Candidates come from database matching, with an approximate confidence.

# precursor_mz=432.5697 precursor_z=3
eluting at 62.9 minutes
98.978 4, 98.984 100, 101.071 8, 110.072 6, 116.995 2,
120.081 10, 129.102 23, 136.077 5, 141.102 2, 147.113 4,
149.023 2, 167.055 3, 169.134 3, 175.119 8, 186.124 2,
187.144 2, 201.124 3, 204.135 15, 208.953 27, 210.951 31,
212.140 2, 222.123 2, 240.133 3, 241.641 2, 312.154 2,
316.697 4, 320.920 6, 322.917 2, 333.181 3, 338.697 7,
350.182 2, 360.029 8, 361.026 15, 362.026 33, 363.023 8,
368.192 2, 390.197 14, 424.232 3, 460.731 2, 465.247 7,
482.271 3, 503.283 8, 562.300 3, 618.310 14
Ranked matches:
* QKQPPVDLGEGK - near certain
Theoretical neutral mass: 1294.6881 Da
Precursor error: -0.7 ppm
Intensity explained: 30%
Bond coverage: 7 of 11
Labelled peaks: 101.071 a1 | 120.081 b2-H2O^2 | 129.102 y1-H2O | 147.113 y1 | 186.124 y2-H2O | 204.135 y2 | 240.133 b2-NH3 | 241.641 b4^2 | 312.154 int PVD | 333.181 y3 | 350.182 y7-H2O^2 | 368.192 b3-NH3 | 390.197 y4 | 465.247 b4-NH3 | 482.271 b4 | 503.283 y5 | 562.300 b5-NH3 | 618.310 y6

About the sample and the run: The sample was obtained from Caenorhabditis elegans. Young adult worms sonicated in PTS buffer; biotinylated proteins enriched on streptavidin agarose; reduced, alkylated, trypsin digested, detergent removed, C18 desalted. Conditions of this sample: material: whole animals, neuronal proteins labelled by TurboID; genotype: pan-neuronal pkc-1(A160E) gain of function; pan-neuronal TurboID; time: young adult; extract: streptavidin-enriched proteins, total peptides. Proteins were cut into peptides with trypsin. Spectra from Q Exactive HF, fragmentation method HCD.